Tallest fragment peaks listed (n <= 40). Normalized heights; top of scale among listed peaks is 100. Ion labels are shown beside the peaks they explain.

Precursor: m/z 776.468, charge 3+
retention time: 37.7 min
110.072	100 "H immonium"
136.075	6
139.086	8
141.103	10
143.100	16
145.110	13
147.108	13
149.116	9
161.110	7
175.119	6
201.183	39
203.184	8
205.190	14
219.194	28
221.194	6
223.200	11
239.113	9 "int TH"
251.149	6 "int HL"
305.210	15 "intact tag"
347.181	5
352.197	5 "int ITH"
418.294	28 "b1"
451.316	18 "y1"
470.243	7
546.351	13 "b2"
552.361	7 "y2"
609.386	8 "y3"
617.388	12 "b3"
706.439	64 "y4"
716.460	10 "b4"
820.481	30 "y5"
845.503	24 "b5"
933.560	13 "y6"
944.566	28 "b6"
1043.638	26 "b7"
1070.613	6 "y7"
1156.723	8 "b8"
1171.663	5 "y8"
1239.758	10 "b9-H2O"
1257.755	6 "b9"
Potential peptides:
1. [iTRAQ8plex]-IQAVEVVITHLNPGTK[iTRAQ8plex]	very high, 99%
Mods: an iTRAQ 8-plex tag on the N-terminus and an iTRAQ 8-plex tag on K16
Elemental formula: C91[13C]14H179N27[15N]2O29
Monoisotopic mass: 2326.3834 Da
Share of listed intensity explained: 69%
Cleavages seen: 15 of 15
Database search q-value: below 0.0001
Source protein: Cold shock domain containing C2 (A0A3Q1FEJ2)
Order not fixed by the main ion series: none

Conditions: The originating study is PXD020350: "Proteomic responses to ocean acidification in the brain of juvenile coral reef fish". The sample derives from Acanthochromis polyacanthus. The study examines how elevated CO2 (short-term, long-term developmental and inter-generational exposure) affects the brain proteome of 5-week-old juvenile spiny damselfish whose parents were either behaviourally sensitive or tolerant to elevated CO2. Pools of three brains per treatment and parental phenotype were labelled with iTRAQ 8-plex, giving two experiments (two family lines) each mixing four CO2 treatments for two parental phenotypes. Recorded for this sample: material: whole brain; time: juvenile, 5 weeks old; extract: protein, tryptic peptides, SCX fractionated; mixed channels: control and elevated CO2 (short-term, long-term, inter-generational) for sensitive and tolerant parental phenotypes. Proteolysis: trypsin. The measurements were made on Q Exactive HF.